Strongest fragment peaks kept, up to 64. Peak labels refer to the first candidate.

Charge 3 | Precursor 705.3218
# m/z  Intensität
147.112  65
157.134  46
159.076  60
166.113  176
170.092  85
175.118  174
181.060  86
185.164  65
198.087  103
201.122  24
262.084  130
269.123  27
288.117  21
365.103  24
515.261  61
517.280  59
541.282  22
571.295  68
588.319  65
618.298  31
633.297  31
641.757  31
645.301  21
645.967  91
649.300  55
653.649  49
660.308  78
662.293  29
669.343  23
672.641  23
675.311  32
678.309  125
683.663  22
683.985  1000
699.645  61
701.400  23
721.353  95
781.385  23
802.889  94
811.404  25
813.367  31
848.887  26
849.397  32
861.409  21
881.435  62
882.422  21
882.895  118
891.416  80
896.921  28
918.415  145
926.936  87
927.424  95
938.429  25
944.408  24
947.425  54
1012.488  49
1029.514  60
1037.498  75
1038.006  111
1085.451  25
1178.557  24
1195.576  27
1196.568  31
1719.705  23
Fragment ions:
166.11 → y2(2+)
175.12 → y1
198.09 → b2-CH4SO
262.08 → b2
269.12 → b3-CH4SO
515.26 → y9(2+)
517.28 → y4
571.30 → y5-NH3
588.32 → y5
683.99 → precursor-CH4SO(3+)
699.65 → precursor-NH3(3+)
701.40 → y6
721.35 → y12-NH3(2+)
802.89 → y13-NH3(2+)
811.40 → y13(2+)
882.90 → y14-NH3(2+)
891.42 → y14(2+)
918.42 → y15-NH3(2+)
926.94 → y15(2+)
1012.49 → y9-NH3
1029.51 → y9
Candidate sequences: {"NM[Oxidation]AC[Carbamidomethyl]YC[Carbamidomethyl]RIPAC[Carbamidomethyl]IAGERR": "99%"}
Mods: oxidation on M2, carbamidomethylation on C4, carbamidomethylation on C6 and carbamidomethylation on C11; Formula: C84H140N30O26S4; Precursor mass error: -0.1 ppm; Matched intensity: 59%

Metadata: The sample is from Homo sapiens. Recorded for this sample: material: urine; method: MStern blot, Q Exactive, 75 min gradient, DDA. The proteins underwent trypsin digestion. Fragmented using HCD.